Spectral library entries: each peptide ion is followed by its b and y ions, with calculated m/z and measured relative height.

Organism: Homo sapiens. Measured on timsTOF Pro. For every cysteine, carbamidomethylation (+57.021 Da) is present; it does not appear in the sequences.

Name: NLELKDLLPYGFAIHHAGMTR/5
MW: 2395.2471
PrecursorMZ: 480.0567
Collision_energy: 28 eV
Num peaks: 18
357.18 567 b3
405.20 999 y7^2+
407.21 538 y3
464.23 432 y4
470.26 922 b4
497.26 817 y9^2+
535.27 327 y5
570.79 980 y10^2+
598.36 202 b5
599.30 999 y11^2+
672.32 509 y6
680.83 999 y12^2+
713.38 711 b6
809.38 913 y7
826.47 672 b7
931.50 96 b16^2+
939.55 634 b8
993.50 106 y9

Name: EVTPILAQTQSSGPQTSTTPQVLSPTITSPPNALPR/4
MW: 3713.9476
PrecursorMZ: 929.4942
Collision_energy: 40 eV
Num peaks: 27
229.12 411 b2
272.17 129 y2
382.72 582 y7^2+
385.26 325 y3
426.24 294 y8^2+
427.22 368 b4
456.29 319 y4
540.30 460 b5
570.34 447 y5
632.36 417 y12^2+
653.39 607 b6
667.39 631 y6
675.87 435 y13^2+
724.42 294 b7
764.44 999 y7
851.47 539 y8
852.48 417 b8
894.50 564 y17^2+
945.03 435 y18^2+
952.52 343 y9
953.53 294 b9
995.55 496 y19^2+
1065.61 196 y10
1166.65 123 y11
1255.65 135 b12
1263.71 490 y12
1350.74 545 y13

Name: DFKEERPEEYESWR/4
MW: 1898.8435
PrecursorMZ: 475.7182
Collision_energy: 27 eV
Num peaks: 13
361.20 428 y2
448.23 999 y3
516.24 453 b8^2+
520.24 260 b4
577.27 348 y4
580.76 411 b9^2+
649.28 264 b5
740.34 264 y5
770.33 55 b12^2+
805.38 160 b6
1031.48 290 b8
1160.52 315 b9
1323.59 38 b10

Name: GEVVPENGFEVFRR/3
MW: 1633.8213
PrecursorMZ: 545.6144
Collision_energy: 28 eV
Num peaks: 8
286.14 239 b3
385.21 187 b4
512.77 432 y8^2+
577.29 195 y9^2+
625.82 999 y10^2+
675.35 224 y11^2+
724.89 299 y12^2+
910.49 60 y7

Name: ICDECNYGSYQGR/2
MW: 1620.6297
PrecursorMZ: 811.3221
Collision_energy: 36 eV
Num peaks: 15
232.14 933 y2
360.20 460 y3
389.15 707 b3
518.19 999 b4
523.26 583 y4
610.29 80 y5
667.32 649 y6
678.22 270 b5
792.27 387 b6
830.38 539 y7
944.42 547 y8
955.33 423 b7
1104.45 547 y9
1233.50 525 y10
1348.52 211 y11

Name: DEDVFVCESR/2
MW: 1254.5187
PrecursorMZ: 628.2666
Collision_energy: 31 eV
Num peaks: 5
245.08 999 b2
360.10 631 b3
551.22 405 y4
650.29 302 y5
797.36 386 y6

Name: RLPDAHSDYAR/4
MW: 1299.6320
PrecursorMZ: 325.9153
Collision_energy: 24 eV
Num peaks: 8
270.19 654 b2
374.67 971 y6^2+
409.22 598 y3
482.27 551 b4
524.25 607 y4
553.31 999 b5
611.28 551 y5
748.34 430 y6